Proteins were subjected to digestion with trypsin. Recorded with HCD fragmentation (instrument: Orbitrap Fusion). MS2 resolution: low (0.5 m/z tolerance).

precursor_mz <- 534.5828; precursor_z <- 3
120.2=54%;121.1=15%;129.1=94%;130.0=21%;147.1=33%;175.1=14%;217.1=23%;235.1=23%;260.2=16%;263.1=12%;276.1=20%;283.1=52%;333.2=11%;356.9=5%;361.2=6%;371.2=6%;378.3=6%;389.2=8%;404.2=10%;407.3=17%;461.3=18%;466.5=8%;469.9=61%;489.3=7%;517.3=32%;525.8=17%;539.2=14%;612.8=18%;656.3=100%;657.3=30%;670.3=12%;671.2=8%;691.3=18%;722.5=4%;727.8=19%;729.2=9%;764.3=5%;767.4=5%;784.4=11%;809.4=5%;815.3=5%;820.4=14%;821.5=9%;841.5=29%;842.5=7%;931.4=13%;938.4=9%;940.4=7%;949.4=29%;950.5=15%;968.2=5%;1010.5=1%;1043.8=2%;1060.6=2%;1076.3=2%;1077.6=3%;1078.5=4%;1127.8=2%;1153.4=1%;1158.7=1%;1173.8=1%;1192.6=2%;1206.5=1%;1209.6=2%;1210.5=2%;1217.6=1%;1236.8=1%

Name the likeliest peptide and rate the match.
FDDFKEEGTEASVK
How sure: almost certain, 99%

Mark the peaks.
mz,ion
147.1,y1 +K
333.2,y3 +SV
404.2,y4 +A
691.3,y7 +GTE
820.4,y8 +E
949.4,y9 +E
1077.6,y10 +K
539.2,y10(2+)
612.8,y11(2+) +F
727.8,y13(2+) +DD
263.1,b2 +FD
378.3,b3 +D
968.2,b8
129.1,y1-18
931.4,y9-18
764.3,b6-18
235.1,a2
120.2,imm. F
821.5,y8 iso1
950.5,y9 iso1

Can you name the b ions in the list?
b2, b3 and b8.

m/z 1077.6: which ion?
m/z 1077.6, ion y10, the last 10 residues (KEEGTEASVK), charge 1+.